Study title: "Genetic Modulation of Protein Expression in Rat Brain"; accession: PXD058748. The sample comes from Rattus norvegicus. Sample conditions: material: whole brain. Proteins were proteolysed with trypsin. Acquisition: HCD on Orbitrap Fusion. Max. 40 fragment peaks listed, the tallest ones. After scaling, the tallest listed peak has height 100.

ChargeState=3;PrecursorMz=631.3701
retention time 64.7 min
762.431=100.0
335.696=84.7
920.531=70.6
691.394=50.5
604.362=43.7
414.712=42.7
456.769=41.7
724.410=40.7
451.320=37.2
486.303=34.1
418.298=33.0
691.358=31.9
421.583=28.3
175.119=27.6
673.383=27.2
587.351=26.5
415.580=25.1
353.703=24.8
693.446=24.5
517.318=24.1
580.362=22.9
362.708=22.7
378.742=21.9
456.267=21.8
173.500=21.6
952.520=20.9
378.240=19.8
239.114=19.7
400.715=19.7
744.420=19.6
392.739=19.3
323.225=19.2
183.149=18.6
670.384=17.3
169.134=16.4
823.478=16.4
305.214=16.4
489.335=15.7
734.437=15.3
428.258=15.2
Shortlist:
#1 (tmtpro)-IADSAPLPVHTPTLR: 0.99
PTMs: a TMTpro tag on the N-terminus | Chemical formula: C79[13C]7H143N21[15N]2O24 | Cleavages seen: 11 of 14 | Protein: Serine/threonine-protein kinase MRCK alpha (Cdc42bpa, O54874) | Location: 982-996 | Taxon: Rattus norvegicus | Observed mass: 1891.088 Da | Order taken from the database: P6-L7, P12-L14
Identified fragments:
175.12 y1 +R
486.30 y4 +PTL
587.35 y5 +T
724.41 y6 +H
362.71 y6++
823.48 y7 +V
920.53 y8 +P
418.30 b1 +(tmtpro)-I
489.34 b2 +A
604.36 b3 +D
691.39 b4 +S
762.43 b5 +A
353.70 y6-H2O++
673.38 b4-H2O
744.42 b5-H2O
734.44 a5
239.11 internal HT
305.21 cleaved tag